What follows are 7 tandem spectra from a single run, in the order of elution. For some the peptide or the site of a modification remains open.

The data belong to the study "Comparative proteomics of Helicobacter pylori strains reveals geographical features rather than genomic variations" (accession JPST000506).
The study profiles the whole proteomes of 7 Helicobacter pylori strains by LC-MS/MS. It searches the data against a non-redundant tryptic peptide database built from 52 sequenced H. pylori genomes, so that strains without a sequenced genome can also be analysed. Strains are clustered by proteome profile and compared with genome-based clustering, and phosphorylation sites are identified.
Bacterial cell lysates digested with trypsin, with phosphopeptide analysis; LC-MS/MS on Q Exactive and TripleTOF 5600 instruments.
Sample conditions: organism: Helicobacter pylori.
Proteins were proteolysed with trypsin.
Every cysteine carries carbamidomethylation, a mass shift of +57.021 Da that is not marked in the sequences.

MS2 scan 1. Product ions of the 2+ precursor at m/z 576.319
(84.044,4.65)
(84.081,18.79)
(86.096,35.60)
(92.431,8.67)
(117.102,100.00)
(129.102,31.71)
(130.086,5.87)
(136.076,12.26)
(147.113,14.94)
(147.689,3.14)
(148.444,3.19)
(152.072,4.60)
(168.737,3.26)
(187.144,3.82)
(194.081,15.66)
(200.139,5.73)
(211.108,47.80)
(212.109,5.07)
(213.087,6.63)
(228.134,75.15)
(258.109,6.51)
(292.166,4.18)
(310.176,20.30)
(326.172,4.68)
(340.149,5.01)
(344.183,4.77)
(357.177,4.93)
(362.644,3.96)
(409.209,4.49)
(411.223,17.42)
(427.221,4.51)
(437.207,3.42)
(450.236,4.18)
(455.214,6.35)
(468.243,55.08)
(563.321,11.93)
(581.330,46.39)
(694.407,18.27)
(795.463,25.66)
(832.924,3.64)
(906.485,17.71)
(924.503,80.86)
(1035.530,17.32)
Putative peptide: VQETLLGTYK, probability 99%
Matched intensity: 77%
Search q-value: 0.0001
Interpreted peaks:
(84.044,4.65) "imm(E-H2O)"
(84.081,18.79) "imm(K-NH3)"
(86.096,35.60) "imm(L/I)"
(92.431,8.67) "unknown"
(117.102,100.00) "unknown"
(129.102,31.71) "y1-H2O"
(130.086,5.87) "y1-NH3"
(136.076,12.26) "imm(Y)"
(147.113,14.94) "y1"
(147.689,3.14) "unknown"
(148.444,3.19) "unknown"
(152.072,4.60) "unknown"
(168.737,3.26) "unknown"
(187.144,3.82) "unknown"
(194.081,15.66) "unknown"
(200.139,5.73) "a2"
(211.108,47.80) "b2-NH3"
(212.109,5.07) "b2-NH3 isotope"
(213.087,6.63) "unknown"
(228.134,75.15) "b2"
(258.109,6.51) "int. QE"
(292.166,4.18) "y2-H2O"
(310.176,20.30) "y2"
(326.172,4.68) "int. ETL-H2O"
(340.149,5.01) "b3-NH3"
(344.183,4.77) "int. ETL"
(357.177,4.93) "b3"
(362.644,3.96) "unknown"
(409.209,4.49) "unknown"
(411.223,17.42) "y3"
(427.221,4.51) "unknown"
(437.207,3.42) "unknown"
(450.236,4.18) "y4-H2O"
(455.214,6.35) "unknown"
(468.243,55.08) "y4"
(563.321,11.93) "y5-H2O"
(581.330,46.39) "y5"
(694.407,18.27) "y6"
(795.463,25.66) "y7"
(832.924,3.64) "unknown"
(906.485,17.71) "y8-H2O"
(924.503,80.86) "y8"
(1035.530,17.32) "y9-NH3"

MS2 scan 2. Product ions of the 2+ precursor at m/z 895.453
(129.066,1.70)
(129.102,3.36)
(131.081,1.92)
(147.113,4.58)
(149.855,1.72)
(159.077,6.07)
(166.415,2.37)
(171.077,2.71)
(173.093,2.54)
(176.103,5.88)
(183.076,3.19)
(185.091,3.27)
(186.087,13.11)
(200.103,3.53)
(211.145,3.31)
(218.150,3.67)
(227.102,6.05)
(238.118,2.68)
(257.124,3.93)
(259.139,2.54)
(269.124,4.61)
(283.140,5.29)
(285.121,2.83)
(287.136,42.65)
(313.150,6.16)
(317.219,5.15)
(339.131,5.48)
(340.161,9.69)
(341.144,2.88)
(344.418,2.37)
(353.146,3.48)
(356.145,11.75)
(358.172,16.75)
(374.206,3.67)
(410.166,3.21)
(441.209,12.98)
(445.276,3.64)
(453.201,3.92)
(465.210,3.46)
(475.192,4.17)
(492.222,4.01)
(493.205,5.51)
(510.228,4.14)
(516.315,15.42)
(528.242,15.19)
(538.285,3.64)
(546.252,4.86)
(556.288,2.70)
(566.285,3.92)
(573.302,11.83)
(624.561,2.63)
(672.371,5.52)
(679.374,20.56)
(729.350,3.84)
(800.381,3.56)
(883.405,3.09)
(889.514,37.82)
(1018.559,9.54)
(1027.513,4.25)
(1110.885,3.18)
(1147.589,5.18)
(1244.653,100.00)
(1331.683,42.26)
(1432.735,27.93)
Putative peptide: TGQATSPEEPIYAQVAK, probability 99%
Matched intensity: 83%
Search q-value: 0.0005
Interpreted peaks:
(129.066,1.70) "unknown"
(129.102,3.36) "y1-H2O"
(131.081,1.92) "a2"
(147.113,4.58) "y1"
(149.855,1.72) "unknown"
(159.077,6.07) "b2"
(166.415,2.37) "unknown"
(171.077,2.71) "unknown"
(173.093,2.54) "int. AT"
(176.103,5.88) "unknown"
(183.076,3.19) "unknown"
(185.091,3.27) "int. SP"
(186.087,13.11) "int. GQ"
(200.103,3.53) "int. QA"
(211.145,3.31) "int. PI"
(218.150,3.67) "y2"
(227.102,6.05) "int. PE"
(238.118,2.68) "unknown"
(257.124,3.93) "int. GQA"
(259.139,2.54) "a3"
(269.124,4.61) "b3-H2O"
(283.140,5.29) "unknown"
(285.121,2.83) "unknown"
(287.136,42.65) "b3"
(313.150,6.16) "unknown"
(317.219,5.15) "y3"
(339.131,5.48) "unknown"
(340.161,9.69) "b4-H2O"
(341.144,2.88) "b4-NH3"
(344.418,2.37) "unknown"
(353.146,3.48) "unknown"
(356.145,11.75) "int. PEE"
(358.172,16.75) "b4"
(374.206,3.67) "int. PIY"
(410.166,3.21) "unknown"
(441.209,12.98) "b5-H2O"
(445.276,3.64) "y4"
(453.201,3.92) "int. PEEP"
(465.210,3.46) "unknown"
(475.192,4.17) "unknown"
(492.222,4.01) "unknown"
(493.205,5.51) "unknown"
(510.228,4.14) "unknown"
(516.315,15.42) "y5"
(528.242,15.19) "b6-H2O"
(538.285,3.64) "unknown"
(546.252,4.86) "b6"
(556.288,2.70) "unknown"
(566.285,3.92) "int. PEEPI"
(573.302,11.83) "int. PIYAQ"
(624.561,2.63) "unknown"
(672.371,5.52) "int. PIYAQV"
(679.374,20.56) "y6"
(729.350,3.84) "int. PEEPIY"
(800.381,3.56) "unknown"
(883.405,3.09) "unknown"
(889.514,37.82) "y8"
(1018.559,9.54) "y9"
(1027.513,4.25) "unknown"
(1110.885,3.18) "unknown"
(1147.589,5.18) "unknown"
(1244.653,100.00) "y11"
(1331.683,42.26) "y12"
(1432.735,27.93) "y13"

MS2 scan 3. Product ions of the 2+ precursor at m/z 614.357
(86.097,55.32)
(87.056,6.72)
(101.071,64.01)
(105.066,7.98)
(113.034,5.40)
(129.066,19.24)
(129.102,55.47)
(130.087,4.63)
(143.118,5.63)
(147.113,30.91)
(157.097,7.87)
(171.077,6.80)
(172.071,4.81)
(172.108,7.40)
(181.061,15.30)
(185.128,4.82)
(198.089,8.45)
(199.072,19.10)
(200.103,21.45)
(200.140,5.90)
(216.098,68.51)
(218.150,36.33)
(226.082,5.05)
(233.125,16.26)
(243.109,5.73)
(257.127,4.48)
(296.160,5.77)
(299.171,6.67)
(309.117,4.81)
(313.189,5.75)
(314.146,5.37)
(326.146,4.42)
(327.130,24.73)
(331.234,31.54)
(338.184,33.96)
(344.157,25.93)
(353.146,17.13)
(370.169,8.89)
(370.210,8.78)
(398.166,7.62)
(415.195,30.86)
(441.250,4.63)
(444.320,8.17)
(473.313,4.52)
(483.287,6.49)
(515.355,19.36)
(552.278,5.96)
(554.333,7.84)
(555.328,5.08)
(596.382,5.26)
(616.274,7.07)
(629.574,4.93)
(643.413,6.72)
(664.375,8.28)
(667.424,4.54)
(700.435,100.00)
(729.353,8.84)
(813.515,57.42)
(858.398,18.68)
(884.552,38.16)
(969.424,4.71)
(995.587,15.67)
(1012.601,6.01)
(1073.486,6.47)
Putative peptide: TNQALGQALLAK, probability 50%; alternatively TNQALGQAILAK, probability 50%
Interpreted peaks (first sequence):
(86.097,55.32) "imm(L/I)"
(87.056,6.72) "imm(N)"
(101.071,64.01) "imm(Q)"
(105.066,7.98) "unknown"
(113.034,5.40) "unknown"
(129.066,19.24) "unknown"
(129.102,55.47) "y1-H2O"
(130.087,4.63) "y1-NH3"
(143.118,5.63) "unknown"
(147.113,30.91) "y1"
(157.097,7.87) "unknown"
(171.077,6.80) "unknown"
(172.071,4.81) "unknown"
(172.108,7.40) "int. QA-CO"
(181.061,15.30) "unknown"
(185.128,4.82) "int. AL"
(198.089,8.45) "b2-H2O"
(199.072,19.10) "b2-NH3"
(200.103,21.45) "int. QA"
(200.140,5.90) "y2-H2O"
(216.098,68.51) "b2"
(218.150,36.33) "y2"
(226.082,5.05) "unknown"
(233.125,16.26) "unknown"
(243.109,5.73) "int. NQ"
(257.127,4.48) "int. GQA"
(296.160,5.77) "unknown"
(299.171,6.67) "int. LGQ"
(309.117,4.81) "unknown"
(313.189,5.75) "int. QAL"
(314.146,5.37) "int. NQA"
(326.146,4.42) "b3-H2O"
(327.130,24.73) "b3-NH3"
(331.234,31.54) "y3"
(338.184,33.96) "unknown"
(344.157,25.93) "b3"
(353.146,17.13) "unknown"
(370.169,8.89) "unknown"
(370.210,8.78) "int. QALG"
(398.166,7.62) "b4-NH3"
(415.195,30.86) "b4"
(441.250,4.63) "unknown"
(444.320,8.17) "y4"
(473.313,4.52) "unknown"
(483.287,6.49) "unknown"
(515.355,19.36) "y5"
(552.278,5.96) "unknown"
(554.333,7.84) "unknown"
(555.328,5.08) "unknown"
(596.382,5.26) "unknown"
(616.274,7.07) "unknown"
(629.574,4.93) "unknown"
(643.413,6.72) "y6"
(664.375,8.28) "unknown"
(667.424,4.54) "unknown"
(700.435,100.00) "y7"
(729.353,8.84) "unknown"
(813.515,57.42) "y8"
(858.398,18.68) "unknown"
(884.552,38.16) "y9"
(969.424,4.71) "unknown"
(995.587,15.67) "y10-NH3"
(1012.601,6.01) "unknown"
(1073.486,6.47) "unknown"
Probable co-eluting peptide: GVSQEIYDYR, 2+, precursor 615.29. Ions: b2 157.10, y2 338.18, y4 616.27, y5 729.35, y6 858.40, y8 1073.49

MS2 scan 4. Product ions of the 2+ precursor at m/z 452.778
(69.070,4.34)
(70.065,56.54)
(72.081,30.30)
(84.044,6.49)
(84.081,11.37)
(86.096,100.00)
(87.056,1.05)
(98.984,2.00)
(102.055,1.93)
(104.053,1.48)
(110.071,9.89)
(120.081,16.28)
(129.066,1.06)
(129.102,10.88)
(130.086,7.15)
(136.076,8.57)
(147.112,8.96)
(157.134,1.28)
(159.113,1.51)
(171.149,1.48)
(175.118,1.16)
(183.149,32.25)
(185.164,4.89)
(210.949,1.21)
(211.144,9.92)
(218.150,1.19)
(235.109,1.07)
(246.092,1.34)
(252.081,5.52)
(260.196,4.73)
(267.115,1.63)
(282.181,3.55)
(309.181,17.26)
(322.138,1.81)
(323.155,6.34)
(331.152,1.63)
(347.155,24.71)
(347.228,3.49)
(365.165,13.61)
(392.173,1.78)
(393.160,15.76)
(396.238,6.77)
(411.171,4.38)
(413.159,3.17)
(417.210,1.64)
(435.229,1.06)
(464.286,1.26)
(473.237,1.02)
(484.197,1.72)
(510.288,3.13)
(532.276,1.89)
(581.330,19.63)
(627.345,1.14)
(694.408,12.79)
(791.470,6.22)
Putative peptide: IPIAYSLK, probability 99%
Matched intensity: 62%
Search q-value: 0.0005
Interpreted peaks:
(69.070,4.34) "unknown"
(70.065,56.54) "imm(P)"
(72.081,30.30) "unknown"
(84.044,6.49) "unknown"
(84.081,11.37) "imm(K-NH3)"
(86.096,100.00) "imm(L/I)"
(87.056,1.05) "unknown"
(98.984,2.00) "unknown"
(102.055,1.93) "unknown"
(104.053,1.48) "unknown"
(110.071,9.89) "unknown"
(120.081,16.28) "unknown"
(129.066,1.06) "unknown"
(129.102,10.88) "y1-H2O"
(130.086,7.15) "y1-NH3"
(136.076,8.57) "imm(Y)"
(147.112,8.96) "y1"
(157.134,1.28) "unknown"
(159.113,1.51) "unknown"
(171.149,1.48) "unknown"
(175.118,1.16) "unknown"
(183.149,32.25) "a2"
(185.164,4.89) "unknown"
(210.949,1.21) "unknown"
(211.144,9.92) "b2"
(218.150,1.19) "unknown"
(235.109,1.07) "int. AY"
(246.092,1.34) "unknown"
(252.081,5.52) "unknown"
(260.196,4.73) "y2"
(267.115,1.63) "unknown"
(282.181,3.55) "int. PIA"
(309.181,17.26) "unknown"
(322.138,1.81) "int. AYS"
(323.155,6.34) "unknown"
(331.152,1.63) "unknown"
(347.155,24.71) "unknown"
(347.228,3.49) "y3"
(365.165,13.61) "unknown"
(392.173,1.78) "unknown"
(393.160,15.76) "unknown"
(396.238,6.77) "y7++"
(411.171,4.38) "unknown"
(413.159,3.17) "unknown"
(417.210,1.64) "unknown"
(435.229,1.06) "unknown"
(464.286,1.26) "unknown"
(473.237,1.02) "unknown"
(484.197,1.72) "unknown"
(510.288,3.13) "y4"
(532.276,1.89) "int. PIAYS"
(581.330,19.63) "y5"
(627.345,1.14) "b6-H2O"
(694.408,12.79) "y6"
(791.470,6.22) "y7"

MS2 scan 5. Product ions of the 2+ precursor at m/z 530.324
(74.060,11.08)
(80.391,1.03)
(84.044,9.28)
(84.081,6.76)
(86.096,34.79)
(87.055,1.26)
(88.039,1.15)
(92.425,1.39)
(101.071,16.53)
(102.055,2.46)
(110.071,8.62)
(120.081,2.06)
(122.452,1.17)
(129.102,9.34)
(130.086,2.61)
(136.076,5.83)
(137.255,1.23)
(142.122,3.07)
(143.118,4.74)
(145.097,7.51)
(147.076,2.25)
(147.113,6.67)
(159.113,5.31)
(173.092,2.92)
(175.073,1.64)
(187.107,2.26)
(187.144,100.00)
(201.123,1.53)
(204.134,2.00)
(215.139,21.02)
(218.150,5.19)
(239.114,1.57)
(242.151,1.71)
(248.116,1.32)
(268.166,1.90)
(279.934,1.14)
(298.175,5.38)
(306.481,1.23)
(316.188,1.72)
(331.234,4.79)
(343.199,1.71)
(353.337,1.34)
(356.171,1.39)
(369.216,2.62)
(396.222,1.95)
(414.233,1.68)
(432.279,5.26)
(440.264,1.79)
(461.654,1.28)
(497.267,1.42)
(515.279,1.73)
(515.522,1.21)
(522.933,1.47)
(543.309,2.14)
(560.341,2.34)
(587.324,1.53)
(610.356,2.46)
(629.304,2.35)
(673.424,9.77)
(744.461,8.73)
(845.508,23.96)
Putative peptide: TLTALQTLAK, probability 99%
Matched intensity: 81%
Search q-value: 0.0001
Interpreted peaks:
(74.060,11.08) "a1"
(80.391,1.03) "unknown"
(84.044,9.28) "imm(Q-NH3)"
(84.081,6.76) "imm(K-NH3)"
(86.096,34.79) "imm(L/I)"
(87.055,1.26) "unknown"
(88.039,1.15) "unknown"
(92.425,1.39) "unknown"
(101.071,16.53) "imm(Q)"
(102.055,2.46) "unknown"
(110.071,8.62) "unknown"
(120.081,2.06) "unknown"
(122.452,1.17) "unknown"
(129.102,9.34) "y1-H2O"
(130.086,2.61) "y1-NH3"
(136.076,5.83) "unknown"
(137.255,1.23) "unknown"
(142.122,3.07) "unknown"
(143.118,4.74) "unknown"
(145.097,7.51) "int. TA-CO"
(147.076,2.25) "unknown"
(147.113,6.67) "y1"
(159.113,5.31) "unknown"
(173.092,2.92) "int. TA"
(175.073,1.64) "unknown"
(187.107,2.26) "unknown"
(187.144,100.00) "a2"
(201.123,1.53) "y2-NH3"
(204.134,2.00) "unknown"
(215.139,21.02) "b2"
(218.150,5.19) "y2"
(239.114,1.57) "unknown"
(242.151,1.71) "int. LQ"
(248.116,1.32) "unknown"
(268.166,1.90) "unknown"
(279.934,1.14) "unknown"
(298.175,5.38) "b3-H2O"
(306.481,1.23) "unknown"
(316.188,1.72) "b3"
(331.234,4.79) "y3"
(343.199,1.71) "int. LQT"
(353.337,1.34) "unknown"
(356.171,1.39) "unknown"
(369.216,2.62) "b4-H2O"
(396.222,1.95) "unknown"
(414.233,1.68) "int. TALQ"
(432.279,5.26) "y4"
(440.264,1.79) "unknown"
(461.654,1.28) "unknown"
(497.267,1.42) "unknown"
(515.279,1.73) "unknown"
(515.522,1.21) "unknown"
(522.933,1.47) "unknown"
(543.309,2.14) "y5-NH3"
(560.341,2.34) "y5"
(587.324,1.53) "unknown"
(610.356,2.46) "b6-H2O"
(629.304,2.35) "unknown"
(673.424,9.77) "y6"
(744.461,8.73) "y7"
(845.508,23.96) "y8"

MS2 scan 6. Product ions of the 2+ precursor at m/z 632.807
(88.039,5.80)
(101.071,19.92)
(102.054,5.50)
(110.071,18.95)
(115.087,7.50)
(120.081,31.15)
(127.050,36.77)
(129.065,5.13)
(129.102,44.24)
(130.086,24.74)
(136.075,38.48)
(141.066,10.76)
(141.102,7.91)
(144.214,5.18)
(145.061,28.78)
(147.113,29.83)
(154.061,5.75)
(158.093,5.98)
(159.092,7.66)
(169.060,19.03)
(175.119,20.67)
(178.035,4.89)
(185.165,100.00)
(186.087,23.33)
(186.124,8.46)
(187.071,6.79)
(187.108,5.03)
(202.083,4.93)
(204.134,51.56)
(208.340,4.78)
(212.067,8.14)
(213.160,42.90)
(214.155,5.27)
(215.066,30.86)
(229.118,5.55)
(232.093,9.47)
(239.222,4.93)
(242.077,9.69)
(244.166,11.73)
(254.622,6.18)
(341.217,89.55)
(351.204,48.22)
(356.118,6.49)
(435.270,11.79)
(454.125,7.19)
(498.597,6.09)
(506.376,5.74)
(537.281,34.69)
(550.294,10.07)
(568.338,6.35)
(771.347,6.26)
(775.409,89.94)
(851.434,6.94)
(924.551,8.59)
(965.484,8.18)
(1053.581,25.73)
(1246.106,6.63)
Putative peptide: ANNNGGSIWFGK, probability 99%
Matched intensity: 32%
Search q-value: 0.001
Interpreted peaks:
(88.039,5.80) "unknown"
(101.071,19.92) "unknown"
(102.054,5.50) "unknown"
(110.071,18.95) "unknown"
(115.087,7.50) "unknown"
(120.081,31.15) "imm(F)"
(127.050,36.77) "unknown"
(129.065,5.13) "unknown"
(129.102,44.24) "y1-H2O"
(130.086,24.74) "y1-NH3"
(136.075,38.48) "unknown"
(141.066,10.76) "unknown"
(141.102,7.91) "unknown"
(144.214,5.18) "unknown"
(145.061,28.78) "unknown"
(147.113,29.83) "y1"
(154.061,5.75) "unknown"
(158.093,5.98) "a2"
(159.092,7.66) "imm(W)"
(169.060,19.03) "b2-NH3"
(175.119,20.67) "unknown"
(178.035,4.89) "unknown"
(185.165,100.00) "unknown"
(186.087,23.33) "b2"
(186.124,8.46) "y2-H2O"
(187.071,6.79) "unknown"
(187.108,5.03) "y2-NH3"
(202.083,4.93) "int. GGS"
(204.134,51.56) "y2"
(208.340,4.78) "unknown"
(212.067,8.14) "unknown"
(213.160,42.90) "unknown"
(214.155,5.27) "unknown"
(215.066,30.86) "unknown"
(229.118,5.55) "unknown"
(232.093,9.47) "unknown"
(239.222,4.93) "unknown"
(242.077,9.69) "unknown"
(244.166,11.73) "unknown"
(254.622,6.18) "unknown"
(341.217,89.55) "unknown"
(351.204,48.22) "y3"
(356.118,6.49) "unknown"
(435.270,11.79) "unknown"
(454.125,7.19) "unknown"
(498.597,6.09) "unknown"
(506.376,5.74) "unknown"
(537.281,34.69) "y4"
(550.294,10.07) "unknown"
(568.338,6.35) "unknown"
(771.347,6.26) "unknown"
(775.409,89.94) "unknown"
(851.434,6.94) "y8"
(924.551,8.59) "unknown"
(965.484,8.18) "y9"
(1053.581,25.73) "unknown"
(1246.106,6.63) "unknown"

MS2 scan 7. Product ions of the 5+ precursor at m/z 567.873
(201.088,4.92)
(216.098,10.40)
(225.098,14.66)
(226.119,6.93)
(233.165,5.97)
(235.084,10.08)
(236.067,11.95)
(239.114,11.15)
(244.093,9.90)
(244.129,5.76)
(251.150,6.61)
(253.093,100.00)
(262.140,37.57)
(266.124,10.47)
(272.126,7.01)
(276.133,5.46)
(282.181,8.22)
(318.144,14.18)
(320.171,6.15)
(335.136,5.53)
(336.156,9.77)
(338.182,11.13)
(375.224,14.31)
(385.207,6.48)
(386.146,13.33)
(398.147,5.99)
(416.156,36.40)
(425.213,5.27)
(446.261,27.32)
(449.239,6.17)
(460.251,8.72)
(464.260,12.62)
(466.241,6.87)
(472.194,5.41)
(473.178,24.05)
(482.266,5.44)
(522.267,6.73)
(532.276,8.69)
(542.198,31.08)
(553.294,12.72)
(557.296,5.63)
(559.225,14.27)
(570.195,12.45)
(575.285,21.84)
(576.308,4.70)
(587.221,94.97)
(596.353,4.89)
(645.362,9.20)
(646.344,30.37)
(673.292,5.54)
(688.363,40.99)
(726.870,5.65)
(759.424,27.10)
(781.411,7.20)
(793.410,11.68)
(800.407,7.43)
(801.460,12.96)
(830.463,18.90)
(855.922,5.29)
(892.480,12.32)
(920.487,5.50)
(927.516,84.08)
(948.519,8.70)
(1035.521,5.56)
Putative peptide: DHYGNPSSLHQFGTETHPAIAEALDK, probability 99%
Matched intensity: 71%
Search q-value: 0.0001
Interpreted peaks:
(201.088,4.92) "int. AE"
(216.098,10.40) "unknown"
(225.098,14.66) "a2"
(226.119,6.93) "unknown"
(233.165,5.97) "unknown"
(235.084,10.08) "b2-H2O"
(236.067,11.95) "unknown"
(239.114,11.15) "int. TH"
(244.093,9.90) "unknown"
(244.129,5.76) "y2-H2O"
(251.150,6.61) "int. LH"
(253.093,100.00) "b2"
(262.140,37.57) "y2"
(266.124,10.47) "int. HQ"
(272.126,7.01) "int. PSS"
(276.133,5.46) "int. QF"
(282.181,8.22) "int. PAI"
(318.144,14.18) "unknown"
(320.171,6.15) "int. SLH-H2O"
(335.136,5.53) "int. YGN"
(336.156,9.77) "unknown"
(338.182,11.13) "int. SLH"
(375.224,14.31) "y3"
(385.207,6.48) "int. PSSL"
(386.146,13.33) "unknown"
(398.147,5.99) "b3-H2O"
(416.156,36.40) "b3"
(425.213,5.27) "int. SSLH"
(446.261,27.32) "y4"
(449.239,6.17) "unknown"
(460.251,8.72) "unknown"
(464.260,12.62) "y9++"
(466.241,6.87) "int. SLHQ"
(472.194,5.41) "int. HYGN"
(473.178,24.05) "b4"
(482.266,5.44) "unknown"
(522.267,6.73) "int. PSSLH"
(532.276,8.69) "unknown"
(542.198,31.08) "unknown"
(553.294,12.72) "int. PAIAEA"
(557.296,5.63) "y5-H2O"
(559.225,14.27) "a5"
(570.195,12.45) "b5-NH3"
(575.285,21.84) "unknown"
(576.308,4.70) "unknown"
(587.221,94.97) "b5"
(596.353,4.89) "unknown"
(645.362,9.20) "unknown"
(646.344,30.37) "y6"
(673.292,5.54) "unknown"
(688.363,40.99) "unknown"
(726.870,5.65) "y14++"
(759.424,27.10) "y7"
(781.411,7.20) "unknown"
(793.410,11.68) "unknown"
(800.407,7.43) "y15++"
(801.460,12.96) "unknown"
(830.463,18.90) "y8"
(855.922,5.29) "y16-NH3++"
(892.480,12.32) "unknown"
(920.487,5.50) "unknown"
(927.516,84.08) "y9"
(948.519,8.70) "unknown"
(1035.521,5.56) "unknown"